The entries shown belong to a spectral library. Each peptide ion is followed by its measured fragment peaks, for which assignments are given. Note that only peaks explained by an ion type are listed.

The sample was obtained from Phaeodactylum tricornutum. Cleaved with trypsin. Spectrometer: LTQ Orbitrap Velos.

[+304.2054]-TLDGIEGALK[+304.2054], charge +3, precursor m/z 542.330
```
[102.055]=14 immonium E
[187.071]=5 internal EG
[243.134]=5 internal IE
[258.108]=4 internal EGA
[282.702]=24 y2(2+)
[305.208]=10 whole tag
[346.730]=4 y4(2+)
[402.249]=3 y5-H2O(2+)
[402.740]=16 y5-NH3(2+)
[406.256]=5 b1
[411.254]=5 y5(2+)
[451.314]=100 y1
[519.341]=5 b2
[536.327]=3 precursor-H2O(3+)
[564.397]=55 y2
[634.367]=7 b3
[635.434]=10 y3
[691.389]=65 b4
[692.459]=43 y4
[786.459]=3 b5-H2O
[803.484]=6 y5-H2O
[804.473]=41 b5
[821.498]=25 y5
[933.513]=12 b6
[990.536]=25 b7
[1061.575]=31 b8
```
How sure: almost certain, 99%

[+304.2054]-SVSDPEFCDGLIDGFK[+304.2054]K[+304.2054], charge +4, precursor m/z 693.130
```
[442.311]=12 y2(2+)
[451.316]=54 y1
[491.308]=13 b2
[515.844]=14 y3(2+)
[544.353]=56 y4(2+)
[578.343]=16 b3
[601.868]=100 y5(2+)
[658.408]=97 y6(2+)
[743.465]=27 y8(2+)
[800.976]=46 y9(2+)
[852.477]=67 y10(2+)
[919.463]=91 b6
[926.012]=57 y11(2+)
[1341.588]=15 b10
```
How sure: almost certain, 99%

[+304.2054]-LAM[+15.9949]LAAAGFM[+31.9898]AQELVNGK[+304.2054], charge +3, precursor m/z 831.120
```
[101.071]=10 immonium Q
[200.103]=16 internal AQ
[207.079]=7 internal M[+31.9898]A-CO
[235.075]=11 internal M[+31.9898]A
[258.108]=21 internal QE
[305.209]=13 whole tag
[311.106]=10 internal FM[+31.9898]
[329.145]=11 internal AQE
[363.133]=9 internal M[+31.9898]AQ
[368.127]=27 internal GFM[+31.9898]
[418.293]=21 b1
[439.163]=16 internal AGFM[+31.9898]
[451.315]=21 y1
[489.332]=13 b2
[508.336]=47 y2
[510.201]=12 internal FM[+31.9898]AQ
[605.354]=13 y3-NH3
[622.379]=100 y3
[636.366]=23 b3
[704.418]=9 y4-NH3
[721.447]=70 y4
[749.451]=20 b4
[756.486]=8 b5-CH4SO
[817.510]=5 y5-NH3
[820.486]=44 b5
[827.524]=5 b6-CH4SO
[834.532]=38 y5
[891.523]=54 b6
[898.566]=6 b7-CH4SO
[945.563]=6 y6-H2O
[955.583]=5 b8-CH4SO
[962.562]=64 b7
[1019.583]=50 b8
[1091.628]=8 y7
[1162.676]=8 y8
[1166.649]=28 b9
[1329.677]=22 b10
[1400.718]=16 b11
```
How sure: highly likely, 90%

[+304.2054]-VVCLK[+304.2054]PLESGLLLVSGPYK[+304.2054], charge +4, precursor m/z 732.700
```
[136.075]=15 immonium Y
[305.208]=21 whole tag
[356.218]=32 y3(2+)
[384.728]=12 y4(2+)
[404.274]=9 b1
[428.244]=11 y5(2+)
[451.316]=46 y1
[576.371]=52 b5(2+)
[614.376]=11 y2
[711.430]=51 y3
[768.455]=41 y4
[789.467]=15 b9(2+)
[817.993]=52 b10(2+)
[855.482]=62 y5
[874.532]=77 b11(2+)
[931.074]=100 b12(2+)
[987.614]=66 b13(2+)
[1037.152]=15 b14(2+)
```
How sure: almost certain, 99%